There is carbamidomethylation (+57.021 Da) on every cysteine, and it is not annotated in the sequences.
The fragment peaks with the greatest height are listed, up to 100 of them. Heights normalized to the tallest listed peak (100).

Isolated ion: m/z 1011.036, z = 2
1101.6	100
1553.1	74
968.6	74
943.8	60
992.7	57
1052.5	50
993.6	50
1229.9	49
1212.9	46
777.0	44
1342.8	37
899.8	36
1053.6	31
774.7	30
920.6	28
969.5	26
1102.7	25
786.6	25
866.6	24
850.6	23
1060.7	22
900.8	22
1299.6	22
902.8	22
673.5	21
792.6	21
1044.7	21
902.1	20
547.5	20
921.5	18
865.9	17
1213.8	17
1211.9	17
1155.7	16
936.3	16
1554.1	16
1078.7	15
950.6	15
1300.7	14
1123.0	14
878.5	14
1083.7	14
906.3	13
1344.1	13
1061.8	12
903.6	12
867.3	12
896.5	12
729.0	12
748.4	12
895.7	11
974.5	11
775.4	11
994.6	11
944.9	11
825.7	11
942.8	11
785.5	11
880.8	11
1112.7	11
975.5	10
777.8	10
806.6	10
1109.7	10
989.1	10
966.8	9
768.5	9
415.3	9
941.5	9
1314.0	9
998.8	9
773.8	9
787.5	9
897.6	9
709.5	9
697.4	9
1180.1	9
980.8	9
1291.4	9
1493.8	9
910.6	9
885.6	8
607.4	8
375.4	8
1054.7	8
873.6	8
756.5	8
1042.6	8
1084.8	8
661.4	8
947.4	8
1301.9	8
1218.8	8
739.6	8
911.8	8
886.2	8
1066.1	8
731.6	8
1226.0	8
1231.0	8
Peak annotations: 547.5 y_5, 731.6 y_7 +AL, 943.8 y_9 +PD, 1044.7 y_10 +T, 1101.6 y_11 +G, 1229.9 y_12 +Q, 1342.8 y_13 +L, 1553.1 y_15 +PL, 777.0 y_15^2, 850.6 y_16^2 +F, 792.6 b_7, 920.6 b_8 +Q, 1078.7 b_10 +GT, 661.4 b_6-H2O, 774.7 b_7-H2O, 1060.7 b_10-H2O, 921.5 b_8 13C, 944.9 y_9 13C, 1061.8 b_10-H2O 13C, 1102.7 y_11 13C, 1231.0 y_12 13C, 1554.1 y_15 13C
Peptide: YGTFPLLQGTPDALTGELK (0.99)
Mods: none; Chemical formula: C93H145N21O29; Theoretical neutral mass: 2020.0517 Da; Share of listed intensity explained: 35%; Source protein: UPF0173 metal-dependent hydrolase MXAN_1394 (MXAN_1394, Q1DCH2); Measured neutral mass: 2020.057 Da; Specificity: one end was not made by the enzyme; Residues the ladder does not order: Y1-T3, P5-L6, P11-D12, A13-L14, T15-K19

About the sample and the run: The origin of the sample is Myxococcus xanthus DK 1622. Conditions of this sample: strain: DK1622; material: colony cells from interaction zone; medium: CTT agar (1.5%); pairing: wild type with wild type (non-boundary); genotype: wild type. Enzyme used for proteolysis: trypsin. Instrument: LTQ Orbitrap Velos (fragmentation by CID). Fragment tolerance: 0.5 m/z.